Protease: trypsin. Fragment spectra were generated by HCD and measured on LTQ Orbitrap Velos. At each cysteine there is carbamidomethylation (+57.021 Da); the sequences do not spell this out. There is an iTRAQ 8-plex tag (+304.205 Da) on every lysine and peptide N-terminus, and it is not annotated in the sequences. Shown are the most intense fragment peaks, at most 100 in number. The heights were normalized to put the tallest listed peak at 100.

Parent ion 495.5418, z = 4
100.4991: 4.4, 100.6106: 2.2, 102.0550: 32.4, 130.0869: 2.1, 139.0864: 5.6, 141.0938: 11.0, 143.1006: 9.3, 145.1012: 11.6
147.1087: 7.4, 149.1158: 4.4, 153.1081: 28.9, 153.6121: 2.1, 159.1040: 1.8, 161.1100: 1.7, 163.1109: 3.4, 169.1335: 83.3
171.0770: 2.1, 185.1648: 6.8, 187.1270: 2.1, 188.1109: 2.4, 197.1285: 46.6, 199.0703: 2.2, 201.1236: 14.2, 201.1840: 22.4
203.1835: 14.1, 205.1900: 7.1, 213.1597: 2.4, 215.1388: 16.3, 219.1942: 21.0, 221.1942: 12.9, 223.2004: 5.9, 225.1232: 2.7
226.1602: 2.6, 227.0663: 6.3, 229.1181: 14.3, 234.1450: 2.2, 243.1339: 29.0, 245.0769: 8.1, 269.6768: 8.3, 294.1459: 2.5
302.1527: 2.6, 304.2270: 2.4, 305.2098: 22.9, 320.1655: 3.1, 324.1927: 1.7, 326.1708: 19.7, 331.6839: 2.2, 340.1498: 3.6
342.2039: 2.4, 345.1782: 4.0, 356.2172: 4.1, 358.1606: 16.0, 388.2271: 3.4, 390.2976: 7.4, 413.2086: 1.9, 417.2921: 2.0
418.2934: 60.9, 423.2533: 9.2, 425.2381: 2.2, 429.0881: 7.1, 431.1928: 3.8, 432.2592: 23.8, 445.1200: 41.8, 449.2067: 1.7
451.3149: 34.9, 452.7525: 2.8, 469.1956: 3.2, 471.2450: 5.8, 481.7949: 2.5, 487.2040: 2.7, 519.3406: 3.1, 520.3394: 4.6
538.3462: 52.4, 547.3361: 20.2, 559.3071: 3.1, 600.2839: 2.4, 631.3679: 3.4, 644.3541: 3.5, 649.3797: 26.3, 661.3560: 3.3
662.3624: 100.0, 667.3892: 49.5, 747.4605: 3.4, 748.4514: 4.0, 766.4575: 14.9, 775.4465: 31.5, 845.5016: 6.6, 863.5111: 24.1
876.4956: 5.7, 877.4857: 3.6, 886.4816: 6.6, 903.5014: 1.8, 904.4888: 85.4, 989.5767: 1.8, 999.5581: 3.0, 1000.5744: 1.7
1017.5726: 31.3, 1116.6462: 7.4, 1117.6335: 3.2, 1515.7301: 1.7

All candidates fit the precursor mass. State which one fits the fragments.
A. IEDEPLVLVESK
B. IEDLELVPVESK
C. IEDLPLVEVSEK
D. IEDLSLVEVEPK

Final answer: B, IEDLELVPVESK. Matched b and y ion counts: 9 for A, 16 for B, 8 for C and 7 for D.

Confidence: 0.99
Peak assignments: 102.0550 imm. E | 169.1335 internal VP-28 | 185.1648 internal LV-28 | 197.1285 internal VP | 201.1236 internal DL-28 | 213.1597 internal LV | 215.1388 internal LE-28 | 225.1232 internal LE-18 | 226.1602 y1^2 | 227.0663 internal ED-18 | 229.1181 internal DL | 243.1339 internal LE | 245.0769 internal ED | 269.6768 y2^2 | 305.2098 tag ion | 324.1927 internal ELV-18 | 326.1708 internal PVE | 340.1498 internal EDL-18 | 342.2039 internal ELV | 356.2172 internal LEL | 358.1606 internal EDL | 390.2976 a1 | 418.2934 b1 | 423.2533 y5-18^2 | 425.2381 internal VPVE | 432.2592 y5^2 | 451.3149 y1 | 471.2450 internal DLEL | 481.7949 y6^2 | 487.2040 internal EDLE | 519.3406 a2 | 520.3394 y2-18 | 538.3462 y2 | 547.3361 b2 | 644.3541 b3-18 | 649.3797 y3-18 | 662.3624 b3 | 667.3892 y3 | 747.4605 a4 | 748.4514 y4-18 | 766.4575 y4 | 775.4465 b4 | 845.5016 y5-18 | 863.5111 y5 | 876.4956 a5 | 877.4857 a5+i | 886.4816 b5-18 | 904.4888 b5 | 989.5767 a6 | 999.5581 b6-18 | 1000.5744 b6-18+i | 1017.5726 b6 | 1116.6462 b7 | 1117.6335 b7+i